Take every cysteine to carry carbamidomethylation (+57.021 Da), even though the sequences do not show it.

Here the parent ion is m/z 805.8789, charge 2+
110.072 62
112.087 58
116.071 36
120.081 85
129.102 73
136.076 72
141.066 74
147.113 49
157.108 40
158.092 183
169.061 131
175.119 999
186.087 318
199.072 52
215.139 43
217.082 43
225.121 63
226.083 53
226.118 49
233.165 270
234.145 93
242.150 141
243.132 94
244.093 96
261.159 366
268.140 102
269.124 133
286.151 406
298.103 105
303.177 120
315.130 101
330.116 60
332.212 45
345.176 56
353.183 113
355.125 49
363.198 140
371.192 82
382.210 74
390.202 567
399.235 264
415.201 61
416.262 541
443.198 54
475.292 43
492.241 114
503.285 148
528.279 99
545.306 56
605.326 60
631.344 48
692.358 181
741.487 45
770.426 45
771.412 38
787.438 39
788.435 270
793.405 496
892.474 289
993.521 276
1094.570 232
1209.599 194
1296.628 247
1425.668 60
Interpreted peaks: 175.119: y1; 363.198: y3; 492.241: y4; 605.326: y5; 692.358: y6; 793.405: y7; 892.474: y8; 993.521: y9; 1094.570: y10; 1209.599: y11; 1296.628: y12; 1425.668: y13; 186.087: b2; 315.130: b3; 157.108: y1-H2O; 169.061: b2-NH3; 298.103: b3-NH3; 158.092: a2; 199.072: ES-H2O internal; 215.139: LE-CO internal; 217.082: ES internal; 225.121: LE-H2O internal; 226.083: NE-H2O internal; 243.132: LE internal; 244.093: NE internal; 112.087: R-NH3 immonium
Best match: ANESDTTVTSLETSR
Confidence: 99%
Modifications: none | Chemical formula: C63H107N19O30 | Theoretical neutral mass: 1609.7431 Da | Intensity explained: 49% | Backbone bonds with an ion: 12 of 14 | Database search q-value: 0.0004

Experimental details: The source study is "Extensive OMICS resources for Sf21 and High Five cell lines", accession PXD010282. Organisms in this study: Spodoptera frugiperda and Trichoplusia ni. The sample: strain: Sf21; material: cells; extract: tryptic peptides, high pH reversed-phase prefractionated; method: MaxQuant Andromeda peak list, HCD FTMS. Enzymatic digestion was performed using trypsin. Peaks come from MaxQuant's processed lists, in which most multiply charged fragments are given as 1+.